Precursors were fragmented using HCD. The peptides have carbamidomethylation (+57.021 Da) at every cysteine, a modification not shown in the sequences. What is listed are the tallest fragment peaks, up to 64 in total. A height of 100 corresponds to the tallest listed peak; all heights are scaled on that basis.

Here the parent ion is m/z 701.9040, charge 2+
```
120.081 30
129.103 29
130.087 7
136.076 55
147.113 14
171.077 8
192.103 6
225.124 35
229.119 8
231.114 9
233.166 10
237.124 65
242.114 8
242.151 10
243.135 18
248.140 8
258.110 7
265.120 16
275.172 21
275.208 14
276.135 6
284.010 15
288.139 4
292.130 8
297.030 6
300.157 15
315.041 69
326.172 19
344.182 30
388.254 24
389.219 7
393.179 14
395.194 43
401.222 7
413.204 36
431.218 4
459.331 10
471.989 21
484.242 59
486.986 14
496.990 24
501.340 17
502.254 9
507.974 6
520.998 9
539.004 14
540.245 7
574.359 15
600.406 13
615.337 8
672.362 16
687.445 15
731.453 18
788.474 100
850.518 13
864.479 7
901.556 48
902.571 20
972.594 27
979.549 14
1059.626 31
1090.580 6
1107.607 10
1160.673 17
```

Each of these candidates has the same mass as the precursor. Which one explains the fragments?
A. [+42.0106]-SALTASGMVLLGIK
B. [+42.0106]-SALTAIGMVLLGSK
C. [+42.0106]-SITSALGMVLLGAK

The answer is C, [+42.0106]-SITSALGMVLLGAK.

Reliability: high
Ions assigned:
788.474 → y8
484.242 → b5-H2O
901.556 → y9
413.204 → b4-H2O
225.124 → b2-H2O
1059.626 → y11
344.182 → b3
129.103 → y1-H2O
972.594 → y10
388.254 → y4
275.172 → y3
326.172 → b3-H2O
731.453 → y7
243.135 → b2
1160.673 → y12
501.340 → y5
672.362 → b7
147.113 → y1
600.406 → y6
242.151 → int ALG
502.254 → b5
615.337 → b6
401.222 → int LGMV
130.087 → y1-NH3
431.218 → b4
288.139 → int GMV